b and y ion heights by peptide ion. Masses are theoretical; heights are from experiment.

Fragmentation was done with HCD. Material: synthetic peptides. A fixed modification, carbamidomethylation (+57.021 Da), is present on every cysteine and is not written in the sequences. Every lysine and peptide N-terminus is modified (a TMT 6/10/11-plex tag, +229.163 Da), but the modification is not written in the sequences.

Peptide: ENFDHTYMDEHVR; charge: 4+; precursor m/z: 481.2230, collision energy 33
(175.119,54) y1
(206.127,81) y3²⁺
(219.110,7) y5³⁺
(270.648,59) y4²⁺
(274.187,100) y2
(328.162,8) y5²⁺
(359.213,15) b1
(393.682,15) y6²⁺
(396.514,31) y9³⁺
(411.246,58) y3
(434.856,3) y10³⁺
(436.709,59) b5²⁺
(473.256,68) b2
(475.213,18) y7²⁺
(487.232,72) b6²⁺
(525.737,11) y8²⁺
(540.289,30) y4
(568.764,31) b7²⁺
(594.267,9) y9²⁺
(620.324,22) b3
(634.284,9) b8²⁺
(651.780,3) y10²⁺
(655.316,41) y5
(691.798,69) b9²⁺
(735.351,95) b4
(756.319,9) b10²⁺
(786.356,32) y6
(872.410,8) b5
(949.420,8) y7
(1050.467,4) y8

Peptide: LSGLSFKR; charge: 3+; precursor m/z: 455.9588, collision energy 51
(175.119,65) y1
(343.254,54) b1
(430.286,67) b2
(487.308,100) b3
(600.392,27) b4
(687.424,13) b5
(766.477,4) y4
(834.492,4) b6
(1023.615,7) y7

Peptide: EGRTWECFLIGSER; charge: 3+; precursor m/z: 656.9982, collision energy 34
(175.119,97) y1
(286.671,19) b3²⁺
(304.162,6) y2
(337.195,10) b4²⁺
(337.695,6) y6²⁺
(359.213,11) b1
(391.194,6) y3
(416.234,4) b2
(430.235,4) b5²⁺
(448.215,51) y4
(494.756,40) b6²⁺
(561.299,64) y5
(574.771,19) b7²⁺
(648.306,53) b8²⁺
(648.806,39) y10²⁺
(674.383,42) y6
(704.848,100) b9²⁺
(761.390,53) b10²⁺
(789.900,35) b11²⁺
(805.891,21) y13²⁺
(821.452,29) y7
(833.416,24) b12²⁺
(897.938,50) b13²⁺
(981.482,31) y8
(1110.525,6) y9
(1296.604,6) y10

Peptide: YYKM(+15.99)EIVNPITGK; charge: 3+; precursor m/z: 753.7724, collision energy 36
(372.744,9) y5²⁺
(376.276,15) y1
(393.234,13) b1
(429.766,2) y6²⁺
(433.297,45) y2
(457.281,7) b3²⁺
(530.799,3) b4²⁺
(534.345,100) y3
(556.297,6) b2
(595.320,45) b5²⁺
(647.429,21) y4
(651.862,33) b6²⁺
(701.396,24) b7²⁺
(744.482,100) y5
(758.418,42) b8²⁺
(806.944,3) b9²⁺
(858.525,42) y6
(863.486,2) b10²⁺
(913.555,5) b3
(934.042,2) y12²⁺
(942.521,2) b12²⁺
(957.593,18) y7
(1060.590,2) b4
(1070.677,5) y8
(1189.633,4) b5
(1199.720,3) y9
(1302.717,3) b6
(1401.785,3) b7
(1515.828,3) b8

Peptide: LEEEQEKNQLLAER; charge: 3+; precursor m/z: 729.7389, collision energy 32
(175.119,50) y1
(343.254,12) b1
(375.199,6) y3
(472.297,12) b2
(600.867,12) y8²⁺
(601.367,19) y5
(672.874,12) b7²⁺
(729.425,100) y6
(729.896,56) b8²⁺
(793.925,38) b9²⁺
(850.467,31) b10²⁺
(858.441,12) b5
(907.009,19) b11²⁺
(922.981,19) y13²⁺
(942.528,12) b12²⁺
(987.483,6) b6
(1007.049,44) b13²⁺

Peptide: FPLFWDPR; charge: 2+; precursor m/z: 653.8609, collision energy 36
(175.119,11) y1
(272.172,100) y2
(377.239,17) b1
(474.291,1) b2
(587.375,4) b3
(734.444,4) b4
(930.483,1) y7
(1035.550,15) b6